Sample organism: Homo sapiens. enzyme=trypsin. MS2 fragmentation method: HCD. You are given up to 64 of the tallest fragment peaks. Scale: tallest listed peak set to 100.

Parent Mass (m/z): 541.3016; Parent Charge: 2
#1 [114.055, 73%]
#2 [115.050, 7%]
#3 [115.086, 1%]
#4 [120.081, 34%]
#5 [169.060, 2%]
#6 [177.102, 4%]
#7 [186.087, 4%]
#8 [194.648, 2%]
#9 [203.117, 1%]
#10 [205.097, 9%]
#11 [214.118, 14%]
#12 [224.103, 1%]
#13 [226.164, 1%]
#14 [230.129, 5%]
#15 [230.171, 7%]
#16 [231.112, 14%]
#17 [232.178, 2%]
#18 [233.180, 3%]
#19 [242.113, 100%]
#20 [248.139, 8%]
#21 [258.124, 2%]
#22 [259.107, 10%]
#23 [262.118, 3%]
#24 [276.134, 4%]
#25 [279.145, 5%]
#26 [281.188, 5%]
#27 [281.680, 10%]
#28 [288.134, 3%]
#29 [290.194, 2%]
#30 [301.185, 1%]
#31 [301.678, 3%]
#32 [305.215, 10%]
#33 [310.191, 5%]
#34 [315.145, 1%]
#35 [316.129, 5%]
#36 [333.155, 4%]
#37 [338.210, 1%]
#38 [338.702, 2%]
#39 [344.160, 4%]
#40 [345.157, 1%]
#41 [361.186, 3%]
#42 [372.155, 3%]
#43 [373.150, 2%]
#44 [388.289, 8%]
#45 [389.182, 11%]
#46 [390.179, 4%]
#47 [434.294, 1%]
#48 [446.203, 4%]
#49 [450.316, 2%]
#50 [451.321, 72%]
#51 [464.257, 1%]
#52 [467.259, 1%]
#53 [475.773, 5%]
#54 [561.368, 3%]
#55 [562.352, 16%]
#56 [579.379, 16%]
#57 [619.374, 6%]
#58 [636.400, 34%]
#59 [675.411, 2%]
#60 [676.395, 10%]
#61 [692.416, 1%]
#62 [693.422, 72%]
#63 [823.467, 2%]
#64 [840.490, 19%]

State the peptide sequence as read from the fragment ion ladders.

The precursor at m/z 541.3016, charge 2+, has a neutral mass of 1080.589 Da.

Reading from the C-terminal end, the y series starts at water plus a proton (19.018):
y1 451.321: +432.303 = K(+304.21)
y2 579.379: +128.058 = Q
y3 636.400: +57.021 = G
y4 693.422: +57.022 = G
y5 840.490: +147.068 = F
From: last y ion; to: whole peptide (MH+); difference: 241.11 = a stretch of undetermined residues

b ions read from the N-terminal end; the starting point is a proton (1.007):
b1 114.055: +113.048 = A with the terminal +42.01
b2 242.113: +128.058 = Q
b3 389.182: +147.069 = F
b4 446.203: +57.021 = G
The gap from the last b ion to the whole peptide (MH+, less water) is 617.38, which corresponds to a stretch of undetermined residues

Assigned peptide (+42.01)-AQFGGQK(+304.21), theoretical mass 1080.589 Da.

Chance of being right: 0.99
Labelled peaks:
451.321 → y1 +K(+304.21)
579.379 → y2 +Q
636.400 → y3 +G
693.422 → y4 +G
840.490 → y5 +F
114.055 → b1 +(+42.01)-A
242.113 → b2 +Q
389.182 → b3 +F
446.203 → b4 +G
434.294 → y1-NH3
561.368 → y2-H2O
562.352 → y2-NH3
619.374 → y3-NH3
675.411 → y4-H2O
676.395 → y4-NH3
338.702 → y4-NH3++
823.467 → y5-NH3
224.103 → b2-H2O
372.155 → b3-NH3
214.118 → a2
361.186 → a3
115.050 → internal-GG
177.102 → internal-FG-CO
186.087 → internal-GQ
205.097 → internal-FG
248.139 → internal-QF-CO
262.118 → internal-FGG
276.134 → internal-QF
333.155 → internal-QFG
390.179 → internal-QFGG
120.081 → F immonium
305.215 → cleaved tag